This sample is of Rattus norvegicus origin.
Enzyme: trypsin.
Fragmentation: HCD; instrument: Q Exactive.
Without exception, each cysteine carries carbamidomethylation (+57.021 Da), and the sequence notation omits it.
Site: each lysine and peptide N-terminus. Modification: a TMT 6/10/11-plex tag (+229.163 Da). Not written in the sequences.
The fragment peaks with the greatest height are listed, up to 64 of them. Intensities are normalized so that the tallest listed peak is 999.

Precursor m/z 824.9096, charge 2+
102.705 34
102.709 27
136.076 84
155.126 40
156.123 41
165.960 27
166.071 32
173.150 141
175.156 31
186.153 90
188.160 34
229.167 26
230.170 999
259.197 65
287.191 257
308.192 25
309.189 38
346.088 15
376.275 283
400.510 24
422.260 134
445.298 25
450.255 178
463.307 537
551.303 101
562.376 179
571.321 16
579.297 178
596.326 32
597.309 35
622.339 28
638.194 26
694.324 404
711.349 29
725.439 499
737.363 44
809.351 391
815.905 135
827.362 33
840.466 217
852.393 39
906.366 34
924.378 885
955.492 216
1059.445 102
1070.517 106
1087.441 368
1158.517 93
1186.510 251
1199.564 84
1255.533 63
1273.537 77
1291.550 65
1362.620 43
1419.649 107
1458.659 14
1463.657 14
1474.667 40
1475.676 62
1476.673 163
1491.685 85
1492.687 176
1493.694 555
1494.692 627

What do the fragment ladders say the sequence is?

The neutral mass is 1647.805 Da for the 2+ precursor at m/z 824.9096.

In the y series, reading runs from the C-terminus and begins at water plus a proton (19.018):
y1 376.275: +357.257 = K(+229.16)
y2 463.307: +87.032 = S
y3 562.376: +99.069 = V
y4 725.439: +163.063 = Y
y5 840.466: +115.027 = D
y6 955.492: +115.026 = D
y7 1070.517: +115.025 = D
y8 1199.564: +129.047 = E
y9 1362.620: +163.056 = Y
Delta (MH+ - last y): 286.19 = G with the terminal +229.16

b series, read from the N-terminus, starting from a proton (1.007):
b1 287.191: +286.184 = G with the terminal +229.16
b2 450.255: +163.064 = Y
b3 579.297: +129.042 = E
b4 694.324: +115.027 = D
b5 809.351: +115.027 = D
b6 924.378: +115.027 = D
b7 1087.441: +163.063 = Y
b8 1186.510: +99.069 = V
b9 1273.537: +87.027 = S
Step from the last b ion to MH+ less water: 357.26 = K(+229.16)

It matches GYEDDDYVSK, which is 1647.803 Da by calculation.

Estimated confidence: 99%
Annotated peaks:
ion	m/z
immonium Y	136.08
tag ion	230.17
a1	259.20
b1	287.19
int. DDD	346.09
y1	376.28
a2	422.26
y2-H2O	445.30
b2	450.26
y2	463.31
a3	551.30
y3	562.38
b3	579.30
b4	694.32
y4	725.44
b5	809.35
precursor-H2O²⁺	815.91
y5	840.47
b6-H2O	906.37
b6	924.38
y6	955.49
a7	1059.45
y7	1070.52
b7	1087.44
a8	1158.52
b8	1186.51
y8	1199.56
b9-H2O	1255.53
b9	1273.54
y9	1362.62